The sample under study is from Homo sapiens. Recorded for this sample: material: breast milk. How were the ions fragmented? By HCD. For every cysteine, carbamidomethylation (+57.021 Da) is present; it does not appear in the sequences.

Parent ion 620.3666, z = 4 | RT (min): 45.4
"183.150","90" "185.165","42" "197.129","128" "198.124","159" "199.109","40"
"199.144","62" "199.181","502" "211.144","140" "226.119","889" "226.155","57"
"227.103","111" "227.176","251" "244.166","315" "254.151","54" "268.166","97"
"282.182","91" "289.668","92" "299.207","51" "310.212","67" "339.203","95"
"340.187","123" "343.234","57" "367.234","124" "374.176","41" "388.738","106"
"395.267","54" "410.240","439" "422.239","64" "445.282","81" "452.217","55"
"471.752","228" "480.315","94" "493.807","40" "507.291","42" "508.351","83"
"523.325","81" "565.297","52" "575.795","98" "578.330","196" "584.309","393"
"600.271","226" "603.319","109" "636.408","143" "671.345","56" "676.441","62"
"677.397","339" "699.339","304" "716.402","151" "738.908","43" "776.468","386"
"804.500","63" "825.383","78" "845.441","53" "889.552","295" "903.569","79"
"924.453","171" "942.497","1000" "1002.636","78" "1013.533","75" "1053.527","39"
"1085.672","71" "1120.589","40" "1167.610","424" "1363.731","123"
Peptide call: ILPLAQPAVVLPVPQPEIMEVPK [99%]
Modifications: none
Elemental formula: C117H196N26O30S
Calculated mass: 2477.4331 Da
Explained intensity: 78%
Cleavages seen: 14 of 22
Source protein: Beta-casein (CSN2, P05814)
Residues: 81-103
Taxon: Homo sapiens
Precursor neutral mass: 2477.437 Da
Residues the ladder does not order: P3-A5, P7-A8, P12-V13, P14-Q15, M19-E20, P22-K23
Interpreted peaks:
"183.150","90"[internal LP-28] "185.165","42"[none] "197.129","128"[internal PV] "198.124","159"[internal QP-28] "199.109","40"[internal PE-28]
"199.144","62"[internal VV] "199.181","502"[a2] "211.144","140"[internal LP] "226.119","889"[internal QP] "226.155","57"[y2-18]
"227.103","111"[internal PE] "227.176","251"[b2] "244.166","315"[y2] "254.151","54"[none] "268.166","97"[internal PAV]
"282.182","91"[internal PLA] "289.668","92"[none] "299.207","51"[none] "310.212","67"[internal VLP] "339.203","95"[none]
"340.187","123"[internal PEI] "343.234","57"[y3] "367.234","124"[internal PAVV] "374.176","41"[internal EIM] "388.738","106"[none]
"395.267","54"[internal LPLA] "410.240","439"[internal PLAQ] "422.239","64"[internal PVPQ] "445.282","81"[none] "452.217","55"[internal PQPE]
"471.752","228"[y8^2+] "480.315","94"[internal PAVVL] "493.807","40"[none] "507.291","42"[internal PLAQP] "508.351","83"[b5]
"523.325","81"[none] "565.297","52"[internal PQPEI] "575.795","98"[y10-17^2+] "578.330","196"[internal PLAQPA] "584.309","393"[y10^2+]
"600.271","226"[internal PEIME] "603.319","109"[y5] "636.408","143"[b6] "671.345","56"[none] "676.441","62"[none]
"677.397","339"[none] "699.339","304"[internal PEIMEV] "716.402","151"[y6] "738.908","43"[y13^2+] "776.468","386"[none]
"804.500","63"[b8] "825.383","78"[none] "845.441","53"[y7] "889.552","295"[none] "903.569","79"[b9]
"924.453","171"[none] "942.497","1000"[y8] "1002.636","78"[b10] "1013.533","75"[none] "1053.527","39"[y9-17]
"1085.672","71"[none] "1120.589","40"[none] "1167.610","424"[y10] "1363.731","123"[y12]